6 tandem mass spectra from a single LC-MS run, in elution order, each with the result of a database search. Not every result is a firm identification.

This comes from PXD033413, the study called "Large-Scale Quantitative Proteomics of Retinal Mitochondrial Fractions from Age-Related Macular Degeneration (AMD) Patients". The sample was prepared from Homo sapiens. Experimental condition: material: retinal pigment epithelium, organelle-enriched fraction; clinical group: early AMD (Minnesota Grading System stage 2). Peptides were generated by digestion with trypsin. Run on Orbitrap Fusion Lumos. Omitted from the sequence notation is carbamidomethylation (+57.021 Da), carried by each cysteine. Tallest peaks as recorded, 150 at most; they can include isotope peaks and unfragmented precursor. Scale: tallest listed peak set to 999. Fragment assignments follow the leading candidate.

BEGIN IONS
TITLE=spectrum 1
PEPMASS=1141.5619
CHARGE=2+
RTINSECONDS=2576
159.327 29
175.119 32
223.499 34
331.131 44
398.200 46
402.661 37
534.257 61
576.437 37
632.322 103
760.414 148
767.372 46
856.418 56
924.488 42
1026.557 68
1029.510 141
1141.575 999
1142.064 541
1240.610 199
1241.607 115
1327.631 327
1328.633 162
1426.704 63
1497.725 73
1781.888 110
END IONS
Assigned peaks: y1 175.119; y5 632.322; y6 760.414; y9 1029.510; y11 1240.610; y12 1327.631; y13 1426.704; y14 1497.725; y18 1781.888; b11 856.418; b10-H2O 767.372; int(VSPN) 398.200; y11 isotope 1241.607; y12 isotope 1328.633
Top candidate: AGEGSVGGGLAVSPNPGDKPMTQR (prob. 90%)

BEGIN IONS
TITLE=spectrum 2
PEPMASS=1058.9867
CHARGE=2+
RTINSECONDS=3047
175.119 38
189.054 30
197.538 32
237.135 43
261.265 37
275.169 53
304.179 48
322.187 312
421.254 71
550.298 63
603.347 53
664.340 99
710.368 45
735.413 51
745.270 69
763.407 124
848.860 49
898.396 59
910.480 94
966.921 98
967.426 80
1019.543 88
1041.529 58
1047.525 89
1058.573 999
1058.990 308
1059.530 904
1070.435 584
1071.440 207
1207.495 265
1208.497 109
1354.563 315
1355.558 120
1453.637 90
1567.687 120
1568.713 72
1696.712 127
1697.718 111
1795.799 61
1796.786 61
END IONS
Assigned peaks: y1 175.119; y5 745.270; y8 1070.435; y9 1207.495; y10 1354.563; y11 1453.637; y12 1567.687; y13 1696.712; y13 2+ 848.860; y14 1795.799; y14 2+ 898.396; y15 2+ 966.921; b3 322.187; b4 421.254; b5 550.298; b6 664.340; b7 763.407; b8 910.480; b9 1047.525; b3-H2O 304.179; a7 735.413; a9 1019.543; p 2+ 1058.990; int(HV) 237.135; y15 2+ isotope 967.426; y8 isotope 1071.440; y9 isotope 1208.497; y10 isotope 1355.558; y13 isotope 1697.718
Top candidate: LAHVENVFHPVECSYCR (prob. 99%)

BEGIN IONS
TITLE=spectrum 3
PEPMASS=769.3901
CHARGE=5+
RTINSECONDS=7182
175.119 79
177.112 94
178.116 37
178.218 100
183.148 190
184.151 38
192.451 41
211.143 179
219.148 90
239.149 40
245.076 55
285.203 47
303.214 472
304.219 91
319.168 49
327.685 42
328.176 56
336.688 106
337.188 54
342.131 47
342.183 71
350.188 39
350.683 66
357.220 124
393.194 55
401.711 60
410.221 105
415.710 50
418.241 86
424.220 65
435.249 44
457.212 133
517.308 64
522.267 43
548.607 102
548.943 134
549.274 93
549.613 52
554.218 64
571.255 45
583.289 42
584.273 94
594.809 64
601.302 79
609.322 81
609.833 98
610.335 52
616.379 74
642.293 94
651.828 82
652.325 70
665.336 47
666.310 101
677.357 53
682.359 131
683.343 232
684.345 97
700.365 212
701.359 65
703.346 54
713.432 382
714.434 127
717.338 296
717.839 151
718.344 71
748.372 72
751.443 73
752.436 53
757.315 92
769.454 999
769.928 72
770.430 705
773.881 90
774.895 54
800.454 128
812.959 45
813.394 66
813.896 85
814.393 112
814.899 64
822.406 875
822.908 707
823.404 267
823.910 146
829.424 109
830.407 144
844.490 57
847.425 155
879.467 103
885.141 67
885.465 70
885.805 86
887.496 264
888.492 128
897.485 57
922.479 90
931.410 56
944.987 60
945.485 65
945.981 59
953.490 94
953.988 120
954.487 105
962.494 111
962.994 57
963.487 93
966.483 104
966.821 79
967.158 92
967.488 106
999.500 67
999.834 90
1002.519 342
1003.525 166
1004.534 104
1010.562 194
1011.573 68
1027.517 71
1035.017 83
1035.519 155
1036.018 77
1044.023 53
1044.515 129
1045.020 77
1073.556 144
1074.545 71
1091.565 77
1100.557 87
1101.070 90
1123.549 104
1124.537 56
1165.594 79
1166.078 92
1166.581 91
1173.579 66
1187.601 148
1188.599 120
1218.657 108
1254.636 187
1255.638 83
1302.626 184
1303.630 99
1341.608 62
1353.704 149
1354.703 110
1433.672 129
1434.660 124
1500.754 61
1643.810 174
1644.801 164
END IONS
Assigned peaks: y1 175.119; y2 303.214; y3 418.241; y4 517.308; y5 616.379; y6 713.432; y6 2+ 357.220; y7 800.454; y8 887.496; y9 1002.519; y10 1073.556; y11 1187.601; y12 1302.626; y13 1433.672; y13 2+ 717.338; y14 2+ 773.881; y15 1643.810; y15 2+ 822.406; y15 3+ 548.607; y26 3+ 966.483; y27 3+ 999.500; b5 601.302; b6 700.365; b6 2+ 350.683; b7 847.425; b7 2+ 424.220; b17 2+ 962.494; b18 2+ 1044.023; b19 2+ 1100.557; y2-H2O 285.203; y8-H2O 2+ 435.249; y15-H2O 2+ 813.394; y15-NH3 2+ 813.896; b2-H2O 239.149; b5-H2O 583.289; b5-NH3 584.273; b6-H2O 682.359; b6-NH3 683.343; b7-H2O 829.424; b7-NH3 830.407; b7-NH3 2+ 415.710; b9-H2O 2+ 522.267; b17-H2O 2+ 953.490; b17-NH3 2+ 953.988; b18-H2O 2+ 1035.017; b18-NH3 2+ 1035.519; b19-H2O 2+ 1091.565; int(PL-CO) 183.148; int(PL) 211.143; int(DE) 245.076; int(DEP) 342.131; int(PLM) 342.183; int(PLMD) 457.212; int(PLMDN) 571.255; int(PLMDNA) 642.293; int(PL-CO) isotope 184.151; y2 isotope 304.219; y15 3+ isotope 548.943; y15 3+ 2nd isotope 549.274; y15 3+ 3rd isotope 549.613; b6-NH3 isotope 684.345; y6 isotope 714.434; y13 2+ isotope 717.839; y13 2+ 2nd isotope 718.344; y15-NH3 2+ isotope 814.393; y15-NH3 2+ 2nd isotope 814.899; y15 2+ isotope 822.908; y15 2+ 2nd isotope 823.404; y15 2+ 3rd isotope 823.910; y8 isotope 888.492; b17-NH3 2+ isotope 954.487; b17 2+ isotope 962.994; b17 2+ 2nd isotope 963.487; y26 3+ isotope 966.821; y26 3+ 2nd isotope 967.158; y26 3+ 3rd isotope 967.488; y27 3+ isotope 999.834; y9 isotope 1003.525; y9 2nd isotope 1004.534; b18-NH3 2+ isotope 1036.018; y11 isotope 1188.599; y12 isotope 1303.630; y15 isotope 1644.801
Top candidate: QKTENVFVDEPLIHATTYIPLMDNADSSPVVDKR (prob. 99%)

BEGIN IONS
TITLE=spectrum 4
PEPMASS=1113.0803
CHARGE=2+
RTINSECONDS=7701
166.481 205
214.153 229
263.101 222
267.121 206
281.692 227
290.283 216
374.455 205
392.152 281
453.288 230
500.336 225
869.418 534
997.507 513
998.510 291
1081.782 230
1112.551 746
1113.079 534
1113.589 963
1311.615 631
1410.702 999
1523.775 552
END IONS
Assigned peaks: y7 869.418; y8 997.507; y11 1311.615; y12 1410.702; y13 1523.775; a2 214.153; p 2+ 1113.079; int(FD) 263.101; y8 isotope 998.510; p 2+ isotope 1113.589
Top candidate: QLFDVVIVQADKPSFFTDR (prob. 90%)

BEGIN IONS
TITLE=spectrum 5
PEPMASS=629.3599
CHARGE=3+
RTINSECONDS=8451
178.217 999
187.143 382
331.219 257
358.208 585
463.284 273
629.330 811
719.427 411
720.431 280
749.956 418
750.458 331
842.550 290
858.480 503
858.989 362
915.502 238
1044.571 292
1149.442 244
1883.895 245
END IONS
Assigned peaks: y2 331.219; y6 2+ 358.208; y8 2+ 463.284; y13 2+ 749.956; y15 2+ 858.480; y13 2+ isotope 750.458; y15 2+ isotope 858.989
Top candidate: GLGCSLLFIPLGLVDRR (prob. 90%)

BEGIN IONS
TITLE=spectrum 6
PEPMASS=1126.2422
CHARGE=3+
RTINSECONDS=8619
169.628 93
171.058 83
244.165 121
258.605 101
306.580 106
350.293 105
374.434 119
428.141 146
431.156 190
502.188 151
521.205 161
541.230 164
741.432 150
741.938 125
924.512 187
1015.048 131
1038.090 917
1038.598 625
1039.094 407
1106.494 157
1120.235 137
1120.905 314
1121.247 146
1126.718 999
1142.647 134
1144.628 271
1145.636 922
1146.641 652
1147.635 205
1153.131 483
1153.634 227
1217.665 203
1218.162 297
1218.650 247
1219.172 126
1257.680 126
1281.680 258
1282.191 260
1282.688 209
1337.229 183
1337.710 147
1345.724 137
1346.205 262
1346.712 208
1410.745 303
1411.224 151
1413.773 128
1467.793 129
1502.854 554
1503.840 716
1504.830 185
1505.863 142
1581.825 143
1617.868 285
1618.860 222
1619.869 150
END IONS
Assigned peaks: y13 2+ 741.432; y19 2+ 1038.090; y21 2+ 1153.131; y22 2+ 1217.665; y23 2+ 1281.680; y24 2+ 1345.724; y21-NH3 2+ 1144.628; y24-NH3 2+ 1337.229; b4-NH3 428.141; b5-NH3 541.230; p-H2O 3+ 1120.235; y13 2+ isotope 741.938; y19 2+ isotope 1038.598; y19 2+ 2nd isotope 1039.094; y21 2+ isotope 1153.634; y22 2+ isotope 1218.162; y23 2+ isotope 1282.191; y23 2+ 2nd isotope 1282.688
Top candidate: QSDNLEQQETEPPSALQSPLGCLLSLLRPR (prob. 60%)